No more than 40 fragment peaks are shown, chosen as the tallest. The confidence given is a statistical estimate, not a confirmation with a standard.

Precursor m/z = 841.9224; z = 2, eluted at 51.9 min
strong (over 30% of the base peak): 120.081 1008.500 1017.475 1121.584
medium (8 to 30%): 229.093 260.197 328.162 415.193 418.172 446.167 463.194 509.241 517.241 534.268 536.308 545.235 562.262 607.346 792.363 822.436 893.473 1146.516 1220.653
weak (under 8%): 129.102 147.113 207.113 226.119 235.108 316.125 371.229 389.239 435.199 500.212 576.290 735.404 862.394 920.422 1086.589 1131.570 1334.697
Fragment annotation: y1+ +K at 147.113, y2+ +L at 260.197, y3+ +E at 389.239, y4+ +F at 536.308, y5+ +A at 607.346, y6+ +Q at 735.404, y7+ +S at 822.436, y8+ +A at 893.473, y9+ +D at 1008.500, y10+ +L at 1121.584, y11+ +V at 1220.653, y12+ +N at 1334.697, b2+ +FS at 235.108, b4+ +NN at 463.194, b5+ +V at 562.262, y1-H2O+ at 129.102, y3-H2O+ at 371.229, b4-NH3+ at 446.167, b5-NH3+ at 545.235, a2+ at 207.113, a4+ at 435.199, a5+ at 534.268, internal-NN at 229.093, internal-SNN at 316.125, internal-NNV at 328.162, internal-SNNV at 415.193, immonium F at 120.081
Top hit: FSNNVLDASQAFELK
Probability: 99%
Runners-up: none
Molecular formula: C75H115N19O25; Calculated mass: 1681.8312 Da; Error: -0.5 ppm; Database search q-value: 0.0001; Source protein: oligopeptidase A (prlC, P74571); Location: 189-203; Measured neutral mass: 1681.830 Da; Stretches of unproven order: F1-S2
Likely co-fragmented peptide: VLDGGIGVFC[Carbamidomethyl]GSGGVEPQSETNWR [z=3] - y4+ at 576.290, y6+ at 792.363, y7+ at 920.422, y8+ at 1017.475, y9+ at 1146.516

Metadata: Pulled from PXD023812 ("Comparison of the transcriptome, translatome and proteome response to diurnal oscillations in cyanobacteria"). Material from Synechocystis sp. PCC 6803 substr. GT-I was analysed. The sample: strain: PCC 6803 substrain GT-I; material: cells; medium: BG-11; setting: turbidostat photobioreactor, artificial day-night light regime, 7% CO2. Protease used: trypsin. MS/MS on Q Exactive HF, fragmentation by HCD.